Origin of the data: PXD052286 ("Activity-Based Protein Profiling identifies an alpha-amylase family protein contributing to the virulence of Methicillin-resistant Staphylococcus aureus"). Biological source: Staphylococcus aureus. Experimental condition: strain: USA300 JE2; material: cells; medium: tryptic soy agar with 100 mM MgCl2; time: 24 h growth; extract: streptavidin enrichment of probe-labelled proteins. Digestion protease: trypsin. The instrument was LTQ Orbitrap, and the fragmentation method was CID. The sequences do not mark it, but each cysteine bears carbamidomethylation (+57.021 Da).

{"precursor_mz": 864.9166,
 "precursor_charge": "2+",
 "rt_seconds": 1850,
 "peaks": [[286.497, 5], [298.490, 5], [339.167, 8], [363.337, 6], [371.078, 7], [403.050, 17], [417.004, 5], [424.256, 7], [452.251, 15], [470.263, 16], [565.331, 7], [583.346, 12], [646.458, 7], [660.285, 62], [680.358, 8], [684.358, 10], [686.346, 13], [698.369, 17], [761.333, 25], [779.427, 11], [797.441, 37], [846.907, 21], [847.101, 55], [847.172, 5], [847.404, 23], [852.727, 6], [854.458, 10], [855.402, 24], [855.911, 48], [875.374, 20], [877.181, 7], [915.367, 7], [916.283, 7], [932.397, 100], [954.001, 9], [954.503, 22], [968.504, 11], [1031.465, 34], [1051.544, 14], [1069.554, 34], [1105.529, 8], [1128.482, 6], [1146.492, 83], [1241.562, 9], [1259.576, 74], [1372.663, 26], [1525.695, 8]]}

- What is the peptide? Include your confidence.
  EGAVIIDVGNTPDEDGK - confident, 99%

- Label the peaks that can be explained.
  y6	660.285
y7	761.333
y8	875.374
y9	932.397
y10	1031.465
y11	1146.492
y12	1259.576
y13	1372.663
b5	470.263
b6	583.346
b7	698.369
b8	797.441
b9	854.458
b10	968.504
b11	1069.554
b15	1525.695
y9-NH3	915.367
y11-H2O	1128.482
y12-H2O	1241.562
b4-H2O	339.167
b5-H2O	452.251
b6-H2O	565.331
b7-H2O	680.358
b8-H2O	779.427
b11-H2O	1051.544
precursor-H2O 2+	855.911

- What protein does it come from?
  Bifunctional protein FolD (folD, A0A0U1MIC9), residues 222 to 238.

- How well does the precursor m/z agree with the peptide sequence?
  The m/z should be 864.9180 in theory, so the error is -1.6 ppm.

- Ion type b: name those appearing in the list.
  b5, b6, b7, b8, b9, b10, b11 and b15.